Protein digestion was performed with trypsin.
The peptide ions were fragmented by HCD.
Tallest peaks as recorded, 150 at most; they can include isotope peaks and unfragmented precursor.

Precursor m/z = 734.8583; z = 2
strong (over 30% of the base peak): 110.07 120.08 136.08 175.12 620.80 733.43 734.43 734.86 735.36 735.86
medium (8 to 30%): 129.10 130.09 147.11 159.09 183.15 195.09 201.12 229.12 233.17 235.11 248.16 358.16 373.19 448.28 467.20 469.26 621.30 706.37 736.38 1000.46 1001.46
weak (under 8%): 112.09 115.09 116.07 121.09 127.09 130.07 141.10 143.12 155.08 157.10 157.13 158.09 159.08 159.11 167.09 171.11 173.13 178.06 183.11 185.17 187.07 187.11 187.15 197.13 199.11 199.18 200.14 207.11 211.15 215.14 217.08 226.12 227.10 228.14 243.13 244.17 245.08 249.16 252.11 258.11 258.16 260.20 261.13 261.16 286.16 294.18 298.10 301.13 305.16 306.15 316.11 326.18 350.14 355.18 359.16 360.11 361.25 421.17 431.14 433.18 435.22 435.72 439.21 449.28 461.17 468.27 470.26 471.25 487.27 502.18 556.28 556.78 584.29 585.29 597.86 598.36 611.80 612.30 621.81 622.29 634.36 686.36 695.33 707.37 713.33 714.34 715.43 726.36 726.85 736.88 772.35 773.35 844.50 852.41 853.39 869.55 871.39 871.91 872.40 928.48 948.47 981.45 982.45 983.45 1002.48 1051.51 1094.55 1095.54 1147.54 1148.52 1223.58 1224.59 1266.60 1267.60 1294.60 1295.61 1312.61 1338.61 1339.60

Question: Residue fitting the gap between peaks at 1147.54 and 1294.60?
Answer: The gap comes to 147.06. The residue that fits is phenylalanine (F), residue mass 147.07.

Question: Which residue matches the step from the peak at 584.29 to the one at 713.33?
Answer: Spacing 129.04 -> glutamate (E), residue mass 129.04.

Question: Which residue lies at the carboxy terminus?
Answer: Arginine, symbol R.

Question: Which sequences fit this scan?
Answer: LDELEREDFFR (0.99)

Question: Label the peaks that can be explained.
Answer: precursor^2 734.86, precursor^2+i 735.36, immonium F 120.08, y1 175.12, precursor^2+2i 735.86, y9^2 620.80, y3 469.26, y9^2+i 621.30, b8 1000.46, b3 358.16, b2 229.12, a2 201.12, b8+i 1001.46, y7-NH3 981.45, y3+i 470.26, y6^2 435.22, y1-NH3 158.09, y9^2+2i 621.81, y5 713.33, y7-NH3+i 982.45, y6-NH3 852.41, immonium F+i 121.09, b9 1147.54, y8^2 556.28, y4 584.29, y8^2+i 556.78, y9-H2O^2+i 612.30, b10 1294.60, b8+2i 1002.48, b10+i 1295.61, y10-NH3 1338.61, a10 1266.60, immonium R-NH3 112.09, y9-NH3 1223.58, y9-H2O^2 611.80, a10+i 1267.60, y2-NH3 305.16, y7-NH3+2i 983.45, y4+i 585.29, b3+i 359.16, b4 471.25, y9-NH3+i 1224.59, y6^2+i 435.72

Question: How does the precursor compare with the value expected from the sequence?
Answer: Since the calculated m/z is 734.8570, the error works out to +1.8 ppm.

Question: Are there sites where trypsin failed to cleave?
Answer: 1 missed: after R6.